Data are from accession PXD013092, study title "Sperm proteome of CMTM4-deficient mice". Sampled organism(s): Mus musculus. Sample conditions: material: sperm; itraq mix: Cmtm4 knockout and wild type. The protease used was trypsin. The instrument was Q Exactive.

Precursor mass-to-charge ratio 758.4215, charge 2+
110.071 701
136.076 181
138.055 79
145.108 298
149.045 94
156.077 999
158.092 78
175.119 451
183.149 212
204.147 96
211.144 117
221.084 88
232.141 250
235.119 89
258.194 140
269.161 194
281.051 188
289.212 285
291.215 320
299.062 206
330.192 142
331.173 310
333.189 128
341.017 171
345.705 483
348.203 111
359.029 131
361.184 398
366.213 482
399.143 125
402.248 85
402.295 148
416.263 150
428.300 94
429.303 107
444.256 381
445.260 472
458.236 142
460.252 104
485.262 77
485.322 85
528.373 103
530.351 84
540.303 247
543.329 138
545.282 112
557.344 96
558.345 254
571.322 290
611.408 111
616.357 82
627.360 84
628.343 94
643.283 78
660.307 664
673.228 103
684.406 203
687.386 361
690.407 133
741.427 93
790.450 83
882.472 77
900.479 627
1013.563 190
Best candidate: [iTRAQ4plex]-SEPILTDIHPLH 99%
Mods: an iTRAQ 4-plex tag on the N-terminus
Molecular formula: C66[13C]3H110N17[15N]O20
Theoretical neutral mass: 1514.8215 Da
Precursor mass error: +4.6 ppm
Bond coverage: 10 of 11
Observed mass: 1514.828 Da
Peptide ends: one end was not made by the enzyme
Order not shown by the fragments: T6-D7
Matched peaks:
156.077 y1
269.161 y2
366.213 y3
616.357 y5
232.141 b1
361.184 b2
458.236 b3
571.322 b4
684.406 b5
900.479 b7
1013.563 b8
348.203 y3-H2O
485.262 y4-H2O
882.472 b7-H2O
204.147 a1
333.189 a2
543.329 a4
540.303 int PILTD
110.071 imm(H)
145.108 tag ion